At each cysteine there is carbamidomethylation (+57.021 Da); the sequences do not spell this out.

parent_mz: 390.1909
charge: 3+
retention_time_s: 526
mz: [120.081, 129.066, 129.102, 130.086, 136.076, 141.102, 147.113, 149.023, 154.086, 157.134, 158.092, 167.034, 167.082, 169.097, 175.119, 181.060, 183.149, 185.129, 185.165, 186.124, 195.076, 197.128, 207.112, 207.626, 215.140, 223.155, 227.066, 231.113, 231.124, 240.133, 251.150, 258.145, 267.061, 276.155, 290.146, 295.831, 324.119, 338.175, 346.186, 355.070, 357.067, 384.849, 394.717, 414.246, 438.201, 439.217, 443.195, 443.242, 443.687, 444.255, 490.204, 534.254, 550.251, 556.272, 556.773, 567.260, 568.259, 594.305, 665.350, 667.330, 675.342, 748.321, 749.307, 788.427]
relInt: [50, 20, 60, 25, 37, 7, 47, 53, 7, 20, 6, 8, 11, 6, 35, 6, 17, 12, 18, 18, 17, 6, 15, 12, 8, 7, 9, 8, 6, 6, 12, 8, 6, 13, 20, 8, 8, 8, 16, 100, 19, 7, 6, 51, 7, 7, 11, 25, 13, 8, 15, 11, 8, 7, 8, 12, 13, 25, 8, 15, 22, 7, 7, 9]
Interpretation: GQ[Ammonia-loss]DPLADRGEK
ID confidence: moderate
Precursor neutral mass: 1167.551 Da
Assignments: 129.102 [y1-H2O] | 130.086 [y1-NH3] | 147.113 [y1] | 258.145 [y2-H2O] | 267.061 [b3-NH3] | 276.155 [y2] | 295.831 [y8+++] | 338.175 [y6++] | 394.717 [y7++] | 438.201 [b9-H2O++] | 443.242 [y8++] | 556.272 [y10++] | 556.773 [y10++ iso1] | 675.342 [y6] | 788.427 [y7]

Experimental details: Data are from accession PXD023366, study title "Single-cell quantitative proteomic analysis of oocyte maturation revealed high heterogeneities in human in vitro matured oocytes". The sample was prepared from Homo sapiens. The sample: material: oocyte (single cell); time: metaphase II; treatment: in vitro maturation. Enzyme: trypsin. Acquired on Q Exactive HF with HCD.